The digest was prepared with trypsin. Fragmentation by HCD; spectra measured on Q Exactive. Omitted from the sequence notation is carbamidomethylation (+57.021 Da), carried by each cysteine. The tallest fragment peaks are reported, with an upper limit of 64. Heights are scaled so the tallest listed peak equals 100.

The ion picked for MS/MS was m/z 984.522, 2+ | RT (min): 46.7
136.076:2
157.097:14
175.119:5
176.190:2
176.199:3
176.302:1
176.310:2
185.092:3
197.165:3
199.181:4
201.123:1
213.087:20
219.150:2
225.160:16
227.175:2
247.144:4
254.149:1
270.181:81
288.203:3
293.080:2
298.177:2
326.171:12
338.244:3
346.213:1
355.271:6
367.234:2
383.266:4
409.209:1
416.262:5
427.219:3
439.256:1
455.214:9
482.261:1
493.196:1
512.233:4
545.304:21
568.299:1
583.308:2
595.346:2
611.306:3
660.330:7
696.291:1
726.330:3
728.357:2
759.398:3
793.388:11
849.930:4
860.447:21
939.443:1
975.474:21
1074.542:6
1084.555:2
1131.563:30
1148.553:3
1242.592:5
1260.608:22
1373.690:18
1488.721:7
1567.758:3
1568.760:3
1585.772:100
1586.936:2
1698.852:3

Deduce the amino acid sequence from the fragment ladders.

The precursor sits at m/z 984.522 with charge 2+, so the neutral mass is 1967.029 Da.

Reading the y ions from the C-terminus, with water plus a proton (19.018) as the start:
y1 175.119: +156.101 = R
y2 288.203: +113.084 = L/I
y3 416.262: +128.059 = Q
y4 545.304: +129.042 = E
y5 660.330: +115.026 = D
y6 759.398: +99.068 = V
y7 860.447: +101.049 = T
y8 975.474: +115.027 = D
y9 1074.542: +99.068 = V
y10 1131.563: +57.021 = G
y11 1260.608: +129.045 = E
y12 1373.690: +113.082 = L/I
y13 1488.721: +115.031 = D
y14 1585.772: +97.051 = P
y15 1698.852: +113.080 = L/I
What is left from the last y ion to MH+: 269.18 = a gap, perhaps L/I + R

b series | from N-terminus | start H+ (1.007):
b(n) 157.097: +156.090 = a gap, perhaps R, or G + V
b(n) 270.181: +113.084 = L/I
b(n) 383.266: +113.085 = L/I
b(n) 595.346: +212.080 = a gap, perhaps D + P

The steps fix [156.090 Da]LLPDLEGVDTVDEQLR, where a mass stands for residues that they leave open. L = Leu or Ile.

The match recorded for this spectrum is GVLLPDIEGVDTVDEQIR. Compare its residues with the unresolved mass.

156.090 = GV (calculated 156.090)
Whole peptide: calculated 1967.021 Da, measured 1967.029.

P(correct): 0.99
Interpreted peaks:
b(2) 157.10
y(1) 175.12
int. PD-CO 185.09
int. LL-CO 199.18
int. TV 201.12
int. PD 213.09
int. LL 227.18
b(3) 270.18
y(2) 288.20
int. LPD 326.17
a(4) 355.27
b(4) 383.27
y(3) 416.26
int. LLPD 439.26
int. PDIE 455.21
int. PDIEG 512.23
y(4) 545.30
b(6) 595.35
int. PDIEGV 611.31
y(5) 660.33
y(6) 759.40
y(14)(2+) 793.39
y(15)(2+) 849.93
y(7) 860.45
y(8) 975.47
y(9) 1074.54
y(10) 1131.56
y(11)-H2O 1242.59
y(11) 1260.61
y(12) 1373.69
y(13) 1488.72
y(14)-H2O 1567.76
y(14)-H2O M+1 1568.76
y(14) 1585.77
y(15) 1698.85